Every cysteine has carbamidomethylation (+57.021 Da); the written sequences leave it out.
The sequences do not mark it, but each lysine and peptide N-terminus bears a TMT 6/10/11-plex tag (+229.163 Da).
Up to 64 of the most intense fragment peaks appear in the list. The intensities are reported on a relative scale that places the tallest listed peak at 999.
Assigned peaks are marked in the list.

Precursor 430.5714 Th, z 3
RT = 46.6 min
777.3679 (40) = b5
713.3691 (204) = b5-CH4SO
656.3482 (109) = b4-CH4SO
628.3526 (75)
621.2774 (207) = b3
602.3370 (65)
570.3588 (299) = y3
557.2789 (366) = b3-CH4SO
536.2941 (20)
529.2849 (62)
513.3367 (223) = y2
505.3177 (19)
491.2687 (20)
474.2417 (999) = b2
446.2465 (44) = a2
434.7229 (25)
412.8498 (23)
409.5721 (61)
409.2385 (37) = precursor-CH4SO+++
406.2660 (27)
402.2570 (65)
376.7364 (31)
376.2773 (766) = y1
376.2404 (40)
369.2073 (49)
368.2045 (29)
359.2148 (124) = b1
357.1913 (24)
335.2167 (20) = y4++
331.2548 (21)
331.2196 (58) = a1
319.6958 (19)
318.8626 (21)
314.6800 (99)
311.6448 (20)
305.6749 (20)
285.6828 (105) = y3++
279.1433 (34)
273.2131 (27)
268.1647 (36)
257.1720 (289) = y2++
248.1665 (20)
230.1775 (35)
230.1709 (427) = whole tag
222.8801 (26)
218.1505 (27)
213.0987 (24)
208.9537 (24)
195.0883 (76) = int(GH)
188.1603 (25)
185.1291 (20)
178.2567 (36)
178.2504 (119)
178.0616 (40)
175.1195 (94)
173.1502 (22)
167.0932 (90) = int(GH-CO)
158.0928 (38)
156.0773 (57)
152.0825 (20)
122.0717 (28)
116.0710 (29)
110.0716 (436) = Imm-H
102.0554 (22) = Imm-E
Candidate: EDM[Oxidation]VGHK
Confidence: confident
Modifications: oxidation on M3 | Formula: C49[13C]8H94N12[15N]2O17S | Theoretical neutral mass: 1288.6851 Da | Share of listed intensity explained: 75% | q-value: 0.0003 | Protein: Small ribosomal subunit protein uS19 (rpsS, B8G1X0) | Residues: 64-70 | Protein's organism: Desulfitobacterium hafniense | Peptide ends: one end was not made by the enzyme

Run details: Sample species: Desulfitobacterium hafniense DCB-2. Sample details: strain: DCB-2; material: cells; extract: OFF-Gel peptide fraction; fraction: 05. Cleavage enzyme: trypsin. Setup: Orbitrap Fusion Lumos, HCD.